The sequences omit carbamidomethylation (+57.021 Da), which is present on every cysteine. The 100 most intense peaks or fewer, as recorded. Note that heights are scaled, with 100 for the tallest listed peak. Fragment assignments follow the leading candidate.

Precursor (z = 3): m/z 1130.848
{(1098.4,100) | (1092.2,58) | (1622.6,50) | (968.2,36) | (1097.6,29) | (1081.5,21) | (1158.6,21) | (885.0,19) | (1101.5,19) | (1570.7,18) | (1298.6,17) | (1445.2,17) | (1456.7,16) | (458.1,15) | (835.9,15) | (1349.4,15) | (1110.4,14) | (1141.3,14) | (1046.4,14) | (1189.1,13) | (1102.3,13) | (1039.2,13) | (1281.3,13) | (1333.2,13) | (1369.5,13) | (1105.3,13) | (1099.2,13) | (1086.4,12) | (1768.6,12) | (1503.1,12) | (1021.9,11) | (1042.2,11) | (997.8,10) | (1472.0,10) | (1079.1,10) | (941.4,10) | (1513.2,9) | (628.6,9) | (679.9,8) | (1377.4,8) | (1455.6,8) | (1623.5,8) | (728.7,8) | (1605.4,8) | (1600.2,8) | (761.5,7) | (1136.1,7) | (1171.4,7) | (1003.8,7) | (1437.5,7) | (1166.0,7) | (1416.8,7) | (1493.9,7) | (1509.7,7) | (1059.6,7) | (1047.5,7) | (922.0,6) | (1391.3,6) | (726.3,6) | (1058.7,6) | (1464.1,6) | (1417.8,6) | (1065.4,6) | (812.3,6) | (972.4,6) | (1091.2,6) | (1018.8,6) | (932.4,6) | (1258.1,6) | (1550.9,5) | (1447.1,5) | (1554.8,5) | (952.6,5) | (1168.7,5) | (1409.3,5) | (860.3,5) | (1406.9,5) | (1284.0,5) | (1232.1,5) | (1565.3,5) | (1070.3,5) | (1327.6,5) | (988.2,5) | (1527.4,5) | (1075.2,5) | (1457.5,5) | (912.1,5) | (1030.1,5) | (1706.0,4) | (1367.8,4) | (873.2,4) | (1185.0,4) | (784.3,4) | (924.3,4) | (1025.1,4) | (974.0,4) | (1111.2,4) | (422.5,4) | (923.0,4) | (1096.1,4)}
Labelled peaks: 458.1 [y4], 726.3 [y6 +ST(+79.97)], 1189.1 [y10], 1456.7 [y13 +PAV], 1768.6 [y16 +PSQ], 885.0 [y16^2], 997.8 [y18^2 +LL], 1046.4 [y19^2 +P], 1110.4 [y20^2 +K], 1455.6 [y26^2], 1513.2 [y27^2 +D], 1570.7 [y28^2 +D], 812.3 [b7], 1042.2 [b9 +ET], 1509.7 [b13], 1622.6 [b14 +L], 968.2 [b17^2 +PSQ], 1333.2 [b24^2], 1565.3 [b28^2], 924.3 [y9-H3PO4], 1091.2 [y10-H3PO4], 1464.1 [y27-H3PO4^2], 1092.2 [b20-H2O^2], 1136.1 [b21-H3PO4^2], 1284.0 [b24-H3PO4^2], 1327.6 [b25-H3PO4^2], 728.7 [y13^2 or b20-H2O^3], 835.9 [y16-H3PO4^2 or y15^2], 941.4 [y17^2 or b8], 1101.5 [b20^2 or y20-H2O^2], 1281.3 [b11-H2O or y23-H2O^2], 1098.4 [precursor-H3PO4^3], 1457.5 [y13 iso1], 1623.5 [b14 iso1]
Peptide call: LHDDEAMETEKPLLPSQPAVS(+79.97)PQAST(+79.97)PVSR
Est. probability: 55%
Other candidates: LHDDEAMETEKPLLPSQPAVS(+79.97)PQAS(+79.97)TPVSR (30%); LHDDEAMETEKPLLPSQPAVS(+79.97)PQASTPVS(+79.97)R (10%)
Observed mass: 3389.522 Da

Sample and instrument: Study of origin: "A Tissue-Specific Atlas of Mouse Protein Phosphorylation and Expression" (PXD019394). Taxon: Mus musculus. Sample details: run type: fraction series; material: testis; extract: phosphopeptides, SCX-IMAC enrichment; fraction: 10. Digestion of the proteins employed trypsin. Mass spectrometer LTQ Orbitrap, fragmentation CID. Fragment masses are of low resolution, good to about 0.5 m/z.